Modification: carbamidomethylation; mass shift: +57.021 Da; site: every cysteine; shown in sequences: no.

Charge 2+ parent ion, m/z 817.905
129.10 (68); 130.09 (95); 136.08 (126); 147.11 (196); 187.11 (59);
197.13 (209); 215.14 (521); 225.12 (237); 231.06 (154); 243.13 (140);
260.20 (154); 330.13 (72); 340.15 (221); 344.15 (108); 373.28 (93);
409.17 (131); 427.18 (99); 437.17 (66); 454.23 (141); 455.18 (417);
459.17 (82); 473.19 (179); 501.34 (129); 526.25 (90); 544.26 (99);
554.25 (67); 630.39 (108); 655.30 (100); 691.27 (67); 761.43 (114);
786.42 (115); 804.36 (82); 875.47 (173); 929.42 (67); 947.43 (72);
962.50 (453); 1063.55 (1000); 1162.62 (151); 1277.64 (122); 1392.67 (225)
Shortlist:
- ELDDVTSNMEQIIK: high
Modifications: none
Monoisotopic mass: 1633.7869 Da
Bonds covered: 12 of 13
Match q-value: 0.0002
Neutral mass: 1633.795 Da
Cleavage: one end was not made by the enzyme
Order taken from the database: E1-L2
Matched peaks: 1063.55 = y9; 215.14 = a2; 962.50 = y8; 455.18 = b4-H2O; 225.12 = b2-H2O; 1392.67 = y12; 340.15 = b3-H2O; 147.11 = y1; 473.19 = b4; 875.47 = y7; 231.06 = internal DD; 260.20 = y2; 1162.62 = y10; 243.13 = b2; 501.34 = y4; 1277.64 = y11; 761.43 = y6; 344.15 = internal LDD; 630.39 = y5; 655.30 = b6-H2O; 130.09 = y1-NH3; 373.28 = y3; 330.13 = internal DDV; 129.10 = y1-H2O; 554.25 = b5-H2O

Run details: This one is from Homo sapiens. Experimental condition: run type: pooled QC; method: Q Exactive HF-X, label-free data-dependent acquisition, unfractionated. Protease used: trypsin. Fragmentation mode: HCD.